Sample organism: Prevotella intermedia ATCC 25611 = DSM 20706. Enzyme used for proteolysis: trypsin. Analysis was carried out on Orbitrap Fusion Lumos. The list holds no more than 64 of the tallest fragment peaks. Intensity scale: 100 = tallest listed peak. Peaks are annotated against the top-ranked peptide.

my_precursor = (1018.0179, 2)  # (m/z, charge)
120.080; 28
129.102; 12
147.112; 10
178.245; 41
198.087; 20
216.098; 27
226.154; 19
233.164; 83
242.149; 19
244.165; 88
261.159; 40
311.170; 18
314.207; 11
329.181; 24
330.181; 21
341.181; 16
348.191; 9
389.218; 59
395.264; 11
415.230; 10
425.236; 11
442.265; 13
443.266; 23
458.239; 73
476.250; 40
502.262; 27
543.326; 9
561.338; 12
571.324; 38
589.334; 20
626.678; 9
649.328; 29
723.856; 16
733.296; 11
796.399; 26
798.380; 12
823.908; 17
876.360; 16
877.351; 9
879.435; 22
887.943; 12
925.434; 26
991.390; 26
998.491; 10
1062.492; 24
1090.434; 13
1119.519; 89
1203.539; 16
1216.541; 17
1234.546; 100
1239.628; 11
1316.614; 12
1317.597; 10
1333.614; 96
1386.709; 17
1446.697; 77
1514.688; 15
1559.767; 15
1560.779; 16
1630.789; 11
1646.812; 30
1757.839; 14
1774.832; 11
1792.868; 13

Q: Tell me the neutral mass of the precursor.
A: In daltons, 2034.021, from (m/z − 1.00728) × 2.

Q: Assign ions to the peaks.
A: 147.11 is y1, 244.17 is y2, 415.23 is y4, 502.26 is y5, 649.33 is y6, 796.40 is y7, 925.43 is y8, 1062.49 is y9, 1119.52 is y10, 1234.55 is y11, 1333.61 is y12, 1446.70 is y13, 723.86 is y13++, 1646.81 is y15, 823.91 is y15++, 887.94 is y16++, 261.16 is b2, 389.22 is b3, 476.25 is b4, 589.33 is b5, 1239.63 is b11, 1386.71 is b12, 129.10 is y1-H2O, 226.15 is y2-H2O, 341.18 is y3-NH3, 1216.54 is y11-H2O, 1757.84 is y16-NH3, 879.44 is y16-NH3++, 458.24 is b4-H2O, 571.32 is b5-H2O, 1774.83 is b16-NH3, 233.16 is a2, 561.34 is a5, 198.09 is QS-H2O internal, 216.10 is QS internal, 242.15 is IQ internal, 311.17 is IQS-H2O internal, 314.21 is SLL internal, 329.18 is IQS internal, 442.27 is IQSL internal, 120.08 is immonium F

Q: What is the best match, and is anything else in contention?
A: FIQSLLVN[Deamidated]GHEFFSGNPK (99%)

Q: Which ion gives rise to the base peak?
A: m/z: 1234.546 | Ion: y11 | Description: the last 11 residues (NGHEFFSGNPK), charge 1+

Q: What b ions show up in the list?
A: b2, b3, b4, b5, b11 and b12.

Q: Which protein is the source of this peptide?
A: Outer membrane protein beta-barrel domain-containing protein (CTM59_02685, A0A2M8TM88), residues 191 to 208.

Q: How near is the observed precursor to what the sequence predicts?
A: Taking 1018.0178 as the calculated m/z, the error equals +0.1 ppm.